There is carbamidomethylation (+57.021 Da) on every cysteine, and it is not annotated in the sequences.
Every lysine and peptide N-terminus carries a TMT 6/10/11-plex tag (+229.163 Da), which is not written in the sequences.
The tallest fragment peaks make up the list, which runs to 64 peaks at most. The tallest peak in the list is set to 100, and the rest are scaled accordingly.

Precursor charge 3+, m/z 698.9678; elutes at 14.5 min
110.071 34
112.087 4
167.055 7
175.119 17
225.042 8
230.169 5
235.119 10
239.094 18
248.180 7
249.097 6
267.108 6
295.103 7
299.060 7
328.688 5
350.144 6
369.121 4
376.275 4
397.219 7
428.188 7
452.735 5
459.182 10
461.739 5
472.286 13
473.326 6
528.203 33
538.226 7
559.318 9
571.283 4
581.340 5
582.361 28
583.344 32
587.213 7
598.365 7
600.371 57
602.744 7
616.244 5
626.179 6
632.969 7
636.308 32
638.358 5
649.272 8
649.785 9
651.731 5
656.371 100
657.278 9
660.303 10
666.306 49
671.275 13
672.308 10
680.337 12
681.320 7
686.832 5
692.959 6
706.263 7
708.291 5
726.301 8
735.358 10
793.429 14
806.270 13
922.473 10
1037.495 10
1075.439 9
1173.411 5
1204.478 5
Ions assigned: -
Candidate: unassigned
Observed mass: 2093.882 Da

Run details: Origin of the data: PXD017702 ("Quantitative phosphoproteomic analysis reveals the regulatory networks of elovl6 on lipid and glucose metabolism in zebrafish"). Sample species: Danio rerio. The sample: material: liver; extract: IMAC phosphopeptide enrichment; tmt mix: wild type and elovl6 knockout livers. The protein sample was treated with trypsin for digestion. Fragmentation by HCD; spectra measured on Q Exactive Plus.